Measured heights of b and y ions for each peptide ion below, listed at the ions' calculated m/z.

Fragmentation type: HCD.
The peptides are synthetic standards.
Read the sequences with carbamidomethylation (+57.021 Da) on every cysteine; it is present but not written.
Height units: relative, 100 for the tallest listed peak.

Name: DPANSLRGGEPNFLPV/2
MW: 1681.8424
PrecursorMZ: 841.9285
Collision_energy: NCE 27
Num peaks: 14
215.139 100 y2
284.124 2 b3
328.223 6 y3
398.167 1 b4
547.765 2 b11++
604.786 21 b12++
678.321 36 b13++
686.387 2 y6
734.863 11 b14++
754.384 2 b7
997.470 13 b10
1208.565 6 b12
1355.634 8 b13
1468.718 37 b14

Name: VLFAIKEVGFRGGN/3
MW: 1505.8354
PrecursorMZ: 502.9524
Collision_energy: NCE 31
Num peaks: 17
133.061 6 y1
213.160 25 b2
360.228 2 b3
403.205 3 y4
431.265 2 b4
482.254 24 y9++
538.796 14 y10++
550.273 3 y5
574.315 21 y11++
607.295 26 y6
647.849 100 y12++
704.391 21 y13++
706.363 18 y7
801.487 3 b7
835.406 26 y8
963.501 13 y9
1076.585 2 y10

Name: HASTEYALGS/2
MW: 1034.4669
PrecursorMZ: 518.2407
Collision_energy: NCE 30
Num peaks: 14
106.050 11 y1
163.071 24 y2
209.103 8 b2
276.155 7 y3
296.135 2 b3
345.148 10 b6++
380.667 16 b7++
397.183 1 b4
437.209 2 b8++
526.226 21 b5
689.289 42 b6
760.326 100 b7
873.410 18 b8
930.432 3 b9

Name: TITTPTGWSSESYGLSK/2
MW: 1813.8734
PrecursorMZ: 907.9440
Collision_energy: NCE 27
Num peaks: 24
147.113 2 y1
215.139 47 b2
234.145 11 y2
316.187 18 b3
347.229 3 y3
404.250 10 y4
417.234 7 b4
567.314 5 y5
651.304 2 y12++
654.346 11 y6
699.830 100 y13++
750.354 24 y14++
783.388 14 y7
800.878 5 y15++
857.420 3 y16++
858.436 2 b8
870.420 11 y8
957.452 29 y9
1143.532 10 y10
1200.553 17 y11
1301.601 9 y12
1398.654 84 y13
1499.701 9 y14
1600.749 15 y15

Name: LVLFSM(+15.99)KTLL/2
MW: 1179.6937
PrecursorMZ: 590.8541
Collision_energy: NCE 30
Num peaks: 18
132.102 6 y1
213.160 100 b2
245.186 4 y2
326.244 22 b3
354.702 3 y6++
418.241 4 b7++
428.236 6 y7++
468.765 3 b8++
474.329 8 y4
484.778 9 y8++
621.364 6 y5
707.380 3 b6
708.396 47 y6
835.475 8 b7
855.464 33 y7
936.522 7 b8
968.549 33 y8
1067.617 5 y9

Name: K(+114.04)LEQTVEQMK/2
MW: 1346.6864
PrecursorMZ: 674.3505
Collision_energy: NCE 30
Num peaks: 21
147.113 14 y1
278.153 16 y2
356.229 24 b2
406.212 14 y3
471.748 1 b7++
485.272 22 b3
535.254 25 y4
535.777 1 b8++
553.282 1 y9++
601.298 1 b9++
613.330 6 b4
634.323 15 y5
714.378 5 b5
735.371 28 y6
813.446 8 b6
863.429 24 y7
942.489 7 b7
992.472 100 y8
1070.548 6 b8
1105.556 29 y9
1201.588 4 b9

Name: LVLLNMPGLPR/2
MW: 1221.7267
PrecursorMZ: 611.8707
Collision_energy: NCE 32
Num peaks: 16
175.119 2 y1
213.160 79 b2
270.169 2 y5++
272.172 15 y2
326.244 37 b3
385.256 1 y3
439.328 3 b4
442.277 5 y4
539.330 100 y5
553.371 2 b5
670.370 30 y6
684.411 3 b6
784.413 94 y7
897.497 57 y8
1010.582 64 y9
1109.650 2 y10

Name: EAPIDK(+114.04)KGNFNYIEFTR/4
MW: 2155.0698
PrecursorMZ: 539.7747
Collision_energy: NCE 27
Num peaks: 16
175.119 5 y1
201.087 5 b2
212.121 2 y3++
276.167 4 y2
333.184 4 y5++
414.716 1 y6++
423.235 23 y3
552.278 100 y4
607.812 1 b10++
652.671 10 y15+++
664.833 5 b11++
665.362 28 y5
694.852 2 y11++
746.365 7 b12++
828.425 6 y6
873.434 1 y13++

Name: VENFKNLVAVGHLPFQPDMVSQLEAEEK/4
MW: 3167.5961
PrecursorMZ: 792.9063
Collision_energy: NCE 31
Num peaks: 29
147.113 5 y1
229.118 5 b2
276.155 4 y2
343.161 9 b3
405.198 10 y3
476.235 21 y4
490.230 4 b4
598.661 4 b16+++
605.278 22 y5
654.857 17 b12++
688.324 17 y12++
711.399 26 b13++
718.362 36 y6
732.367 3 b6
833.459 31 b15++
845.452 12 b7
846.420 17 y7
897.489 58 b16++
933.452 100 y8
944.520 9 b8
1003.528 45 b18++
1032.521 26 y9
1069.049 14 b19++
1114.625 9 b10
1163.561 11 y10
1171.647 5 b11
1278.588 4 y11
1375.641 22 y12
1421.790 18 b13

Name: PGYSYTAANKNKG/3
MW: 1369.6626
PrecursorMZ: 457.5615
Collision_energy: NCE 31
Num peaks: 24
155.081 65 b2
204.134 26 y2
280.661 8 y5++
316.180 28 y6++
318.145 32 b3
318.177 40 y3
351.698 22 y7++
402.222 19 y8++
405.177 64 b4
446.272 33 y4
483.754 28 y9++
527.270 43 y10++
560.315 66 y5
568.240 64 b5
584.275 6 b11++
608.801 26 y11++
631.352 100 y6
637.312 79 y12++
669.288 27 b6
702.389 90 y7
740.325 18 b7
803.437 48 y8
966.500 15 y9
1053.532 10 y10

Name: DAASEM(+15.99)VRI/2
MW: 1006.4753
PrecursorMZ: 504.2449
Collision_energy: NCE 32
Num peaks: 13
132.102 2 y1
187.071 100 b2
258.108 18 b3
288.203 14 y2
332.178 2 y5++
345.140 2 b4
375.694 8 y6++
387.271 12 y3
411.213 4 y7++
534.307 24 y4
663.349 30 y5
750.381 79 y6
821.419 48 y7

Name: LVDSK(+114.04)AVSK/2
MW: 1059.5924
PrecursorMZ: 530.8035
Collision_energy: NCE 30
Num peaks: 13
147.113 8 y1
213.160 24 b2
234.145 10 y2
328.187 5 b3
333.213 4 y3
404.250 6 y4
424.727 5 y7++
474.261 9 y8++
646.388 5 y5
733.420 13 y6
827.462 2 b7
848.447 100 y7
947.516 14 y8